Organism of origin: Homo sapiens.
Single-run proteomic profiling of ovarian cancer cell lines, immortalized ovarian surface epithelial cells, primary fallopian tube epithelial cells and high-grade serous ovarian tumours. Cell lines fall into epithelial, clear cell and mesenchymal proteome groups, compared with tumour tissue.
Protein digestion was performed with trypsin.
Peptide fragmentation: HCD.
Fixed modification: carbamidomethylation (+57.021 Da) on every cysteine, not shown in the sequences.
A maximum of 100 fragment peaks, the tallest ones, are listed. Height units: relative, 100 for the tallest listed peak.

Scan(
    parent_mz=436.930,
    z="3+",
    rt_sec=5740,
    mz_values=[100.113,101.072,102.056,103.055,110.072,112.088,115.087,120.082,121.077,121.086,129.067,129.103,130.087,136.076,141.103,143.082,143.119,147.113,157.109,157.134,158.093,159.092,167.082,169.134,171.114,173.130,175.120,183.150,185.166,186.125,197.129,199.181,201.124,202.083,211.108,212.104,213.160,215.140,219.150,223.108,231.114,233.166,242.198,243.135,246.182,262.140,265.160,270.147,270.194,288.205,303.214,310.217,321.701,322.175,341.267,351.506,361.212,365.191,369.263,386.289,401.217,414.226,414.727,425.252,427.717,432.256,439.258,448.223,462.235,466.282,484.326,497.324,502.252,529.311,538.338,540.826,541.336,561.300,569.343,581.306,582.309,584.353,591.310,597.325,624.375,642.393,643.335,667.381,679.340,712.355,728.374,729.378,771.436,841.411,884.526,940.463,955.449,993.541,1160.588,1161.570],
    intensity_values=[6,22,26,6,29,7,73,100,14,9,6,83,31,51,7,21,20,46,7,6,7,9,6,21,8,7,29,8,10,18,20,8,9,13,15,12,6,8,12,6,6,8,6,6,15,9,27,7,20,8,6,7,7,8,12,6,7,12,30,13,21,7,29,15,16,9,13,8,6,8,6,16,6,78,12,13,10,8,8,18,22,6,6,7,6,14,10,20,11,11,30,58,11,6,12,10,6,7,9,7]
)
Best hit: (carb)-GKPVLELPERK (prob. 99%)
Modifications: carbamylation on the N-terminus
Theoretical neutral mass: 1307.7561 Da
From protein: Helicase-like transcription factor (HLTF, Q14527)
Species: Homo sapiens
Observed mass: 1307.768 Da
Annotation:
- 129.103: y1-H2O
- 529.311: y4
- 147.113: y1
- 130.087: y1-NH3
- 265.160: y4²⁺
- 102.056: E immonium
- 667.381: b6
- 425.252: b4
- 642.393: y5
- 540.826: y9²⁺
- 439.258: b8²⁺
- 538.338: b5
- 212.104: b2-NH3
- 884.526: y7
- 771.436: y6
- 432.256: y3
- 112.088: R-NH3 immonium
- 321.701: y5²⁺
- 624.375: y5-H2O
- 303.214: y2